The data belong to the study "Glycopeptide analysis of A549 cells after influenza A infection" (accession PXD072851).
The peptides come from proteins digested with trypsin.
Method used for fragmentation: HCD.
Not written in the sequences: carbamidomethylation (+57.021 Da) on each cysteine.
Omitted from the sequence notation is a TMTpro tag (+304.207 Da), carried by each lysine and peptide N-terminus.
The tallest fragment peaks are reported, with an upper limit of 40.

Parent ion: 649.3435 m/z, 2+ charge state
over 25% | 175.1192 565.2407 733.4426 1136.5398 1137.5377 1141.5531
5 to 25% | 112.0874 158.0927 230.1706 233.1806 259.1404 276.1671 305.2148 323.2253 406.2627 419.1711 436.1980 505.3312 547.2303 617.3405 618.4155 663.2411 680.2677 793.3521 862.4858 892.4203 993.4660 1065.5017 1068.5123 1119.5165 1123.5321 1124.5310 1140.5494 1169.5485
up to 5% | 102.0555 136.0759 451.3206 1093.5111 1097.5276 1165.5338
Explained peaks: {"y1 +R": 175.1192, "y2 +T": 276.1671, "y3 +C": 436.1980, "y4 +E": 565.2407, "y5 +D": 680.2677, "y6 +I": 793.3521, "y7 +V": 892.4203, "b1 +T": 406.2627, "b2 +V": 505.3312, "b3 +I": 618.4155, "b4 +D": 733.4426, "b5 +E": 862.4858, "y1-NH3": 158.0927, "y2-NH3": 259.1404, "y3-NH3": 419.1711, "y4-H2O": 547.2303, "y5-NH3": 663.2411, "E immonium": 102.0555, "R-NH3 immonium": 112.0874, "cleaved tag": 305.2148}
Putative peptide: TVIDECTR 0.99
Elemental formula: C47[13C]7H93N13[15N]2O19S; Precursor error: +4.3 ppm; Intensity explained: 50%; Protein: Zinc finger and BTB domain-containing protein 20 (ZBTB20, Q9HC78); Location: 184-191; Observed mass: 1296.672 Da